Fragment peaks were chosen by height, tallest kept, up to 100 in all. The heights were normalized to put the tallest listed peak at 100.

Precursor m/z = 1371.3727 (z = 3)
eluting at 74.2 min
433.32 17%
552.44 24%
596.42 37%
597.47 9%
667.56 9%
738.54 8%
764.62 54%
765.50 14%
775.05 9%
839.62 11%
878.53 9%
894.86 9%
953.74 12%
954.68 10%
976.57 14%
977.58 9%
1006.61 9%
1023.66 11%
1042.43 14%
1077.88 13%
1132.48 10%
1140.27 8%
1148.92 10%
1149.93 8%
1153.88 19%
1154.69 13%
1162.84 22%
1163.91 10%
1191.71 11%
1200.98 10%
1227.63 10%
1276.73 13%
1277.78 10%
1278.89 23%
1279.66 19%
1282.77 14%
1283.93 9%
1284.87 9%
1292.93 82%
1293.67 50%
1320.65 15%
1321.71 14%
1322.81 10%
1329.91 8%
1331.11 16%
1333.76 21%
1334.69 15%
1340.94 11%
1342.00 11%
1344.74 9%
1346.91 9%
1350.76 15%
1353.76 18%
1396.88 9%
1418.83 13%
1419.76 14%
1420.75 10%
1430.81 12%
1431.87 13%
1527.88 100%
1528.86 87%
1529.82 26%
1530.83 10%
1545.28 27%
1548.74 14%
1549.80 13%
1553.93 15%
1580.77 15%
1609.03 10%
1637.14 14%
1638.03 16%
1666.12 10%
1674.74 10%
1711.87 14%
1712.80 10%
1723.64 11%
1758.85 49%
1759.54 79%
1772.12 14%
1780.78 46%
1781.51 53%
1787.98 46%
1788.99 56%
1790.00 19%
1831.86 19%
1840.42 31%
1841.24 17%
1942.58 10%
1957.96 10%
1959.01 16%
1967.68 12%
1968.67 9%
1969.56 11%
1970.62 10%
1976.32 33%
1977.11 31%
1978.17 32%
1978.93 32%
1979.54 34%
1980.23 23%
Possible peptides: no confident match

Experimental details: Sample organism: Homo sapiens. Recorded for this sample: strain: HEK293T; material: cultured cells; extract: AHA-labelled newly synthesized proteins, streptavidin enrichment. The digesting enzyme was trypsin. Instrument: Orbitrap Fusion Lumos, CID. Low-resolution MS/MS; allow 0.5 m/z on fragment masses.